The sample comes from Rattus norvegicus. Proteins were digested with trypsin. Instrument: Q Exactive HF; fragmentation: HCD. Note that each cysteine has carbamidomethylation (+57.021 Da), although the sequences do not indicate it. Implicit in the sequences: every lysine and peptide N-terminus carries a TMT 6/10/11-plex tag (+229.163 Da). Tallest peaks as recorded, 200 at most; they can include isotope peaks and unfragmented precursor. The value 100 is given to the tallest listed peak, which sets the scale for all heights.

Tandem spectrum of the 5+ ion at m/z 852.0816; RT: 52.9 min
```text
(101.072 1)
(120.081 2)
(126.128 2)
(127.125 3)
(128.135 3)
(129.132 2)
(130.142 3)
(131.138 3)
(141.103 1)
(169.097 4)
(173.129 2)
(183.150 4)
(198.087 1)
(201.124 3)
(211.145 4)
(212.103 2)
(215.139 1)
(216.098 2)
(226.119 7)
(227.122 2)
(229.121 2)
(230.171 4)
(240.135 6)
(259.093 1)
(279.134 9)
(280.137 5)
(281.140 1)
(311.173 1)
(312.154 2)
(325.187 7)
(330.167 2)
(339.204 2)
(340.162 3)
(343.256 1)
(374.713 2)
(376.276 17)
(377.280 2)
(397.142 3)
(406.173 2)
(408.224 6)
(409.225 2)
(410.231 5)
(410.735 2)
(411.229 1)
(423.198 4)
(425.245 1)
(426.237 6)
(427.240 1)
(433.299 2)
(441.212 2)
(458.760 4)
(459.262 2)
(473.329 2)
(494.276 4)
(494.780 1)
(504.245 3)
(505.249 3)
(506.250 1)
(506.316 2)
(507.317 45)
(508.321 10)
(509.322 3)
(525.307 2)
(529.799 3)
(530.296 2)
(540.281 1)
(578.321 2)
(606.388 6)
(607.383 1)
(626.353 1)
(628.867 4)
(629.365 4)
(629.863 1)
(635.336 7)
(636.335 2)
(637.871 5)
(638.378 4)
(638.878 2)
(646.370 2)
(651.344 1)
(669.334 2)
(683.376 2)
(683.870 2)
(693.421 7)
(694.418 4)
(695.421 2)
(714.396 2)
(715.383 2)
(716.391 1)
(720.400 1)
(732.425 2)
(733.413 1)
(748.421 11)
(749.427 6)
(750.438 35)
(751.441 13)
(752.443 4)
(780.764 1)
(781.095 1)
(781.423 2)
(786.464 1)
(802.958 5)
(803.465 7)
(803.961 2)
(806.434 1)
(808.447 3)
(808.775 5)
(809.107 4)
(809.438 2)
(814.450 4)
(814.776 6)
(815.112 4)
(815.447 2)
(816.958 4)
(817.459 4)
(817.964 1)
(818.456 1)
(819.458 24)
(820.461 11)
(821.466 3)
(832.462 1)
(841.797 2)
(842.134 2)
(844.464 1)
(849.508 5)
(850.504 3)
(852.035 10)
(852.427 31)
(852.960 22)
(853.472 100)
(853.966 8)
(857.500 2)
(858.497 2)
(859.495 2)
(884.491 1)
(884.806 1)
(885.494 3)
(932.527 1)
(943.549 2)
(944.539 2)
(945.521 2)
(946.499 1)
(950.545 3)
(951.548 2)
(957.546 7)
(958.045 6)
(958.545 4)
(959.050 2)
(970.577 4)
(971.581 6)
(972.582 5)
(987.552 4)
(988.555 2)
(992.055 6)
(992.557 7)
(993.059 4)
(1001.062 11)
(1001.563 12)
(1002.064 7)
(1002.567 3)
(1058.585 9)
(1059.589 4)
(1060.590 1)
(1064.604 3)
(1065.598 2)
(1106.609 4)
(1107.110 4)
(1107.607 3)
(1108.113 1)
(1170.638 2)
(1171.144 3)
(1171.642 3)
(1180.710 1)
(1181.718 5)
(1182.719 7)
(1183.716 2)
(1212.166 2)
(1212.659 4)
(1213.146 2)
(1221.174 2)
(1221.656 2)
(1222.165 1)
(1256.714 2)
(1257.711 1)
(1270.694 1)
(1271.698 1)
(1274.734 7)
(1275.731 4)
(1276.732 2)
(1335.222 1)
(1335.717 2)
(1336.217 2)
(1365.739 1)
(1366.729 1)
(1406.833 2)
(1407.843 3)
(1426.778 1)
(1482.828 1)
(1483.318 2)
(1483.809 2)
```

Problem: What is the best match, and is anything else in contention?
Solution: NSFGLAPAAPLQVHAPLSPNQTVEISLPLNTVGSVMK (confident, 99%)

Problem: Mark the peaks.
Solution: imm. Q = 101.07, imm. F = 120.08, reporter ion = 126.13, reporter ion = 127.13, reporter ion = 128.14, reporter ion = 129.13, reporter ion = 130.14, reporter ion = 131.14, int. AP-CO = 141.10, int. AP = 169.10, int. LS-CO = 173.13, int. PL-CO = 183.15, int. NT-H2O = 198.09, int. LS = 201.12, int. PL = 211.15, int. PN = 212.10, int. NT = 216.10, tag ion = 230.17, int. APA = 240.14, int. APAA = 311.17, int. TVE-H2O = 312.15, int. PLN = 325.19, int. TVE = 330.17, int. PLQ = 339.20, int. PNQ = 340.16, y1 = 376.28, y1 13C = 377.28, int. PLNT = 426.24, int. PLNT 13C = 427.24, int. PNQT = 441.21, y2 = 507.32, y2 13C = 508.32, y2 13C2 = 509.32, int. PLNTV = 525.31, int. PNQTV = 540.28, b3 = 578.32, y3 = 606.39, y10-H2O 2+ = 628.87, y10-NH3 2+ = 629.37, y10-NH3 2+ 13C = 629.86, b4 = 635.34, b4 13C = 636.34, y10 2+ = 637.87, y10 2+ 13C = 638.38, y10 2+ 13C2 = 638.88, int. PLQVHA = 646.37, y4 = 693.42, y4 13C = 694.42, y4 13C2 = 695.42, y5-H2O = 732.43, y5-NH3 = 733.41, b5 = 748.42, b5 13C = 749.43, y5 = 750.44, y5 13C = 751.44, y5 13C2 = 752.44, b14-NH3 2+ = 808.45, b14 2+ = 816.96, b14 2+ 13C = 817.46, b14 2+ 13C2 = 817.96, b6 = 819.46, b6 13C = 820.46, b6 13C2 = 821.47, y6 = 849.51, y6 13C = 850.50, b17 2+ = 957.55, b17 2+ 13C = 958.05, b17 2+ 13C2 = 958.55, b17 2+ 13C3 = 959.05, b8 = 987.55, b8 13C = 988.56, b18-H2O 2+ = 992.06, b18-H2O 2+ 13C = 992.56, b18-H2O 2+ 13C2 = 993.06, b18 2+ = 1001.06, b18 2+ 13C = 1001.56, b18 2+ 13C2 = 1002.06, b18 2+ 13C3 = 1002.57, b9 = 1058.59, b9 13C = 1059.59, b9 13C2 = 1060.59, y8 = 1064.60, b20 2+ = 1106.61, b20 2+ 13C = 1107.11, b20 2+ 13C2 = 1107.61, b20 2+ 13C3 = 1108.11, b21 2+ = 1170.64, b21 2+ 13C = 1171.14, b21 2+ 13C2 = 1171.64, b22-H2O 2+ = 1212.17, b22-H2O 2+ 13C = 1212.66, b22 2+ = 1221.17, b23 2+ = 1270.69, y10 = 1274.73, y10 13C = 1275.73, y10 13C2 = 1276.73, b24 2+ = 1335.22, b24 2+ 13C = 1335.72, b24 2+ 13C2 = 1336.22

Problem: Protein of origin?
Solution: AP-1 complex subunit beta-1 (Ap1b1, P52303), residues 772 to 808.

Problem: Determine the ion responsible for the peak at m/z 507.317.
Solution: At m/z 507.317 the ion is y2, which denotes the last 2 residues (MK), charge 1+.

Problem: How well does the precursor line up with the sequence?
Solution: A theoretical m/z of 852.0762 puts the error at +6.4 ppm.